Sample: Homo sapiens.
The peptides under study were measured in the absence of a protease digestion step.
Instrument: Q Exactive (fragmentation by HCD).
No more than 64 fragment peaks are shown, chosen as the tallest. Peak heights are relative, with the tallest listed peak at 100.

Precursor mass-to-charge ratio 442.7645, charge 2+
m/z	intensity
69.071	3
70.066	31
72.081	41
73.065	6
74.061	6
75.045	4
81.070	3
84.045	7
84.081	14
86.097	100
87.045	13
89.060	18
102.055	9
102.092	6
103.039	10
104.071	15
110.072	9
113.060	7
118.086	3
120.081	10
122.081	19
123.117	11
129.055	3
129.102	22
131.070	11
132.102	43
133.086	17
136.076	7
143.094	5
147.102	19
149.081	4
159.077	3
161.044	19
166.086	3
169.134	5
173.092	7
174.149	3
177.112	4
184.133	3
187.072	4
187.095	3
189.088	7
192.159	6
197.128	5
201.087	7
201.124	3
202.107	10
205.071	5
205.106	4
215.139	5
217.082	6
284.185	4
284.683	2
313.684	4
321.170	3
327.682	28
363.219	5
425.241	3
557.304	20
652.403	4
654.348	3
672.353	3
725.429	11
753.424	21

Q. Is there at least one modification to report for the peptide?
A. None.

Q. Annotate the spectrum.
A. immonium P (70.066); immonium V (72.081); immonium E-H2O (84.045); immonium L/I (86.097); immonium E (102.055); y1 (132.102); internal-PV-CO (169.134); a2 (189.088); internal-PV (197.128); b2 (217.082); b6^2 (327.682); b5 (557.304); a7 (725.429); b7 (753.424)

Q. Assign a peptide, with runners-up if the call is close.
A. SERIAPVI (0.90)

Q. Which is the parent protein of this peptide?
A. Ribonuclease P protein subunit p38 (RPP38, P78345), residues 165 to 172.

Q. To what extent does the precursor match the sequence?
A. Calculated m/z 442.7636 implies an error of +2.0 ppm.

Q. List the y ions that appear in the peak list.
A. y1.